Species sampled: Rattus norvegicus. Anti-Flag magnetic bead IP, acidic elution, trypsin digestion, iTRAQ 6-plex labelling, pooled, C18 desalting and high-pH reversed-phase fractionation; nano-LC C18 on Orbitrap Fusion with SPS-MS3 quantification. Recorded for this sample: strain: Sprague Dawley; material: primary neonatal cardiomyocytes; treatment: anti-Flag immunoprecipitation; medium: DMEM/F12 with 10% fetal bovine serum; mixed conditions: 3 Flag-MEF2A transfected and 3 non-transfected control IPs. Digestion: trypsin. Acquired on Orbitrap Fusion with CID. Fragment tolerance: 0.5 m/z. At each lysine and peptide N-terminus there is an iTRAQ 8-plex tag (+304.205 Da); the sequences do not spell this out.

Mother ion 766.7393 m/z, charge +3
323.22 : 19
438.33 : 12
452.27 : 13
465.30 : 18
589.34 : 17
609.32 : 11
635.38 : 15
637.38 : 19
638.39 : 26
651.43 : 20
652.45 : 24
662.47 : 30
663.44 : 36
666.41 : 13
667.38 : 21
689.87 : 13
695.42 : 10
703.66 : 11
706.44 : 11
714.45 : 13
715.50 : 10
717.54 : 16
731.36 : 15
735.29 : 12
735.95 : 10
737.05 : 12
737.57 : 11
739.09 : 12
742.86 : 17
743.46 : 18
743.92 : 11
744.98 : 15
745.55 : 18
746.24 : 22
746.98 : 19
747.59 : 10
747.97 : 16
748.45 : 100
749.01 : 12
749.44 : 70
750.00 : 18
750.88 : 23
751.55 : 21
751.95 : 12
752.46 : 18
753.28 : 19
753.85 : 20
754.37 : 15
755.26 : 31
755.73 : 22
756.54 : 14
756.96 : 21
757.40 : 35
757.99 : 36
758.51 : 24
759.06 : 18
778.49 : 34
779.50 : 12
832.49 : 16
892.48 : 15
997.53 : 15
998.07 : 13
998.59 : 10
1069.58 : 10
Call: ASGN[Deamidated]YATVISHNPETK
Match confidence: 0.40
Other candidates: none of these - 0.60
Neutral mass: 2297.196 Da
Labelled peaks:
ion	m/z
b4 or b10++	635.38
y3-H2O	663.44
y11++	750.88
y4	778.49
y4 13C	779.50
y12++	832.49
y5	892.48
b8	1069.58